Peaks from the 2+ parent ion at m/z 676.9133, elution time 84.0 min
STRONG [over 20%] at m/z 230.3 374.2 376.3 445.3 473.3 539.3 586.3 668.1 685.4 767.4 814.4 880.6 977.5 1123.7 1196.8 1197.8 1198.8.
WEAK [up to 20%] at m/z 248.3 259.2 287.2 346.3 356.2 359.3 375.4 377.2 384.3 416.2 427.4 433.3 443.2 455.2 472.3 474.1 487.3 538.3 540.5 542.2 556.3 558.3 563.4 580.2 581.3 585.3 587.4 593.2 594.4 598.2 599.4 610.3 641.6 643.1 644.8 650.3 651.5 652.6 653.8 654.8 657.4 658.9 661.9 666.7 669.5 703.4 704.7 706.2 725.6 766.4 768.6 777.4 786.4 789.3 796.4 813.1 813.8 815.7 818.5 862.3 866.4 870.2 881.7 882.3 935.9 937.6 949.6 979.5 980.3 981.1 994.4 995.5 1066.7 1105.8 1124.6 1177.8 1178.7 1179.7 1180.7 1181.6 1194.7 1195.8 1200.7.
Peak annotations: y1+ +K[TMT6plex] = 376.3 | y2+ +Y = 539.3 | y4+ +VE = 767.4 | y5+ +L = 880.6 | y6+ +V = 979.5 | y7+ +S = 1066.7 | b1+ +[TMT6plex]-G = 287.2 | b2+ +S = 374.2 | b3+ +V = 473.3 | b4+ +L = 586.3 | b5+ +V = 685.4 | b6+ +E = 814.4 | b7+ +Y = 977.5 | y3-H2O+ = 650.3 | b2-H2O+ = 356.2 | b3-H2O+ = 455.2 | a1+ = 259.2 | a2+ = 346.3 | a3+ = 445.3 | a4+ = 558.3 | a5+ = 657.4 | a6+ = 786.4 | a7+ = 949.6 | p-H2O++ = 668.1 | b2+ 13C = 375.4 | y1+ 13C = 377.2 | b3+ 13C = 474.1 | b4+ 13C = 587.4 | y3-H2O+ 13C = 651.5 | y4+ 13C = 768.6 | y5+ 13C = 881.7
Top hit: [TMT6plex]-GSVLVEYK[TMT6plex]
Probability: 0.99
Modifications: a TMT 6/10/11-plex tag on the N-terminus and a TMT 6/10/11-plex tag on K8 | Precursor error: +0.3 ppm | Organism: Paratrimastix pyriformis | Precursor neutral mass: 1351.812 Da

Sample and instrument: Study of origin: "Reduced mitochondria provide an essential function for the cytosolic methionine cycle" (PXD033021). The sample under study is from Paratrimastix pyriformis. The proteins underwent trypsin digestion. The spectra come from Orbitrap Fusion, and fragmentation was by CID. Fragment masses are of low resolution, good to about 0.5 m/z.